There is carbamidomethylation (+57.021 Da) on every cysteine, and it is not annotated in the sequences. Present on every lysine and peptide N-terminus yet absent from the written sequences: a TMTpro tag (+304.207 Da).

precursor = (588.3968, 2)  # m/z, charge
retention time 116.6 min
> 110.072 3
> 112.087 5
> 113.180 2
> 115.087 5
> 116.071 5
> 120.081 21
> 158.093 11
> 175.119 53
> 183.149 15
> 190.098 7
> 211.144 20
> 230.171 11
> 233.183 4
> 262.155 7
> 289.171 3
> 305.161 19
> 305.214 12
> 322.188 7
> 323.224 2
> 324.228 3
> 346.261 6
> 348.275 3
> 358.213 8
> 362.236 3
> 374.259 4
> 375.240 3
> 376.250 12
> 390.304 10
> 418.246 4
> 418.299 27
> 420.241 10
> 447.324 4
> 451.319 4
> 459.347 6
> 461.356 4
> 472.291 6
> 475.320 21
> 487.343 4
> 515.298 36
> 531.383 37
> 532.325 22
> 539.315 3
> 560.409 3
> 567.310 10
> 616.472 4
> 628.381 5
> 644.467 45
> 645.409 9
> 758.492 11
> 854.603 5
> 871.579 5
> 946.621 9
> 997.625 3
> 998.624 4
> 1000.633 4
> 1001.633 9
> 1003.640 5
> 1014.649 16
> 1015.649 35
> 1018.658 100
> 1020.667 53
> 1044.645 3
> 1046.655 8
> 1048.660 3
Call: LLLPLFR
Estimated probability: 50%
Other possibilities: ILLPLFR, 50%
Observed mass: 1174.779 Da
What each peak is (top candidate):
imm(R-NH3) 112.087
imm(F) 120.081
y1-NH3 158.093
y1 175.119
internal-LP-CO 183.149
internal-LP 211.144
y2-NH3 305.161
cleaved tag 305.214
y2 322.188
internal-LLP 324.228
internal-PLF 358.213
a1 390.304
y3-NH3 418.246
b1 418.299
y4-NH3 515.298
b2 531.383
y4 532.325
a3 616.472
y5-NH3 628.381
b3 644.467
y5 645.409
y6 758.492
b5 854.603

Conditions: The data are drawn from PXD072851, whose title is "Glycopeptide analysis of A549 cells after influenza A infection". Sample details: organism: Homo sapiens; influenza A virus; strain: A549; material: cells; fraction: F13. Protein digestion was performed with trypsin. Method used for fragmentation: HCD.